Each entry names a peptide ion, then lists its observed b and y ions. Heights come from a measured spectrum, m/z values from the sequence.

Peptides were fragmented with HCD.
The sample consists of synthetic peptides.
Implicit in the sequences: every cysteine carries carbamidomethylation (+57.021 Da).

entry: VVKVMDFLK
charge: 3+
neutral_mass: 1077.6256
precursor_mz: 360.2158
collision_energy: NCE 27
m_z: [752.401,440.752,653.333,490.286,147.113,407.265,522.292,260.197,880.496,327.239,199.144,426.307,672.375]
rel: [100,47,38,24,23,21,19,15,9,7,6,4,2]
ion: ["y_6+","y_7++","y_5+","y_8++","y_1+","y_3+","y_4+","y_2+","y_7+","b_3+","b_2+","b_4+","b_6+"]

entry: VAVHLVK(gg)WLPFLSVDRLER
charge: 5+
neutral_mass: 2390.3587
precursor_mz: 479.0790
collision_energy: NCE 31
m_z: [616.343,494.283,437.741,567.817,411.231,520.324,287.177,175.119,619.393,573.347,171.113,407.240,394.225,580.851,672.885,861.531,417.246,524.309,765.925,344.690,629.377,702.911]
rel: [100,53,42,39,17,10,8,7,7,5,4,4,3,3,3,3,2,2,2,1,1,1]
ion: ["y_10++","y_8++","y_7++","y_9++","y_10+++","b_5+","y_4++","y_1+","b_6+","y_4+","b_2+","b_4+","y_6++","b_9++","y_11++","b_7+","y_3+","b_8++","y_12++","y_5++","b_10++","b_11++"]

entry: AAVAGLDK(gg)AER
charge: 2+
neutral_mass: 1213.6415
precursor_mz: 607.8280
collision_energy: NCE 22
m_z: [902.469,536.791,973.506,487.257,242.150,732.363,313.187,845.448,617.337,483.293,175.119,840.457,1040.537,370.208,451.738,1072.575,375.199,572.309,143.081,304.162,911.495]
rel: [100,93,70,53,45,39,33,18,14,13,12,10,10,8,8,8,7,7,6,5,5]
ion: ["y_7+","y_9++","y_8+","y_8++","b_3+","y_5+","b_4+","y_6+","y_4+","b_6+","y_1+","b_8+","b_10+","b_5+","y_7++","y_9+","y_3+","y_10++","b_2+","y_2+","b_9+"]

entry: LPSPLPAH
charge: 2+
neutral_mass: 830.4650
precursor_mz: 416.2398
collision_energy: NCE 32
m_z: [324.167,534.303,156.077,267.655,621.336,211.144,359.698,437.251,227.114,298.176,395.229,718.388,311.171]
rel: [100,43,42,28,27,19,18,11,6,6,6,6,4]
ion: ["y_3+","y_5+","y_1+","y_5++","y_6+","b_2+","y_7++","y_4+","y_2+","b_3+","b_4+","y_7+","y_6++"]

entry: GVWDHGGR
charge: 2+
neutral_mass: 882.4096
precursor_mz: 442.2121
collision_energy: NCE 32
m_z: [426.221,364.167,727.327,541.248,289.162,213.614,157.097,271.128,355.156,413.701,175.119,709.305,343.176,232.140,595.262]
rel: [100,84,82,70,34,33,14,13,12,11,9,5,4,3,2]
ion: ["y_4+","y_6++","y_6+","y_5+","y_3+","y_4++","b_2+","y_5++","b_7++","y_7++","y_1+","b_7+","b_3+","y_2+","b_5+"]

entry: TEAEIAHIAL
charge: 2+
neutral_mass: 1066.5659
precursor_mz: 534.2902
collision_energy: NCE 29
m_z: [231.098,837.483,302.135,637.403,766.446,524.319,453.282,752.357,132.102,376.682,203.139,431.177,433.224,936.479,865.441,966.525,468.743,316.223,544.261,615.298]
rel: [100,82,19,18,18,17,16,12,11,11,10,10,8,7,6,5,3,2,2,2]
ion: ["b_2+","y_8+","b_3+","y_6+","y_7+","y_5+","y_4+","b_7+","y_1+","b_7++","y_2+","b_4+","b_8++","b_9+","b_8+","y_9+","b_9++","y_3+","b_5+","b_6+"]

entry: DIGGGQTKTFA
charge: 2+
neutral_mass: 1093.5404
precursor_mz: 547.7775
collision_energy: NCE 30
m_z: [866.437,229.118,858.432,237.123,567.314,466.266,809.415,286.140,752.394,629.289,757.384,343.161,433.722,695.372,338.171,429.719,528.241,379.196,400.183,490.264,1005.500,405.211]
rel: [100,51,27,22,18,13,13,12,9,5,5,4,4,4,3,3,3,2,2,2,2,1]
ion: ["y_9+","b_2+","b_9+","y_2+","y_5+","y_4+","y_8+","b_3+","y_7+","b_7+","b_8+","b_4+","y_9++","y_6+","y_3+","b_9++","b_6+","b_8++","b_5+","y_10++","b_10+","y_8++"]

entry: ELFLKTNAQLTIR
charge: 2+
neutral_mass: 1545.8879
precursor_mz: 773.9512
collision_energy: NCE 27
m_z: [916.521,390.202,1044.616,652.888,243.134,815.473,917.509,522.812,579.354,709.430,175.119,389.251,503.286,630.393,701.430,1157.700,502.335,732.429,1158.652]
rel: [100,53,53,42,26,26,26,21,21,16,11,11,11,11,11,11,5,5,5]
ion: ["y_8+","b_3+","y_9+","y_11++","b_2+","y_7+","b_8+","y_9++","y_10++","y_12++","y_1+","y_3+","b_4+","y_5+","y_6+","y_10+","y_4+","b_6+","b_10+"]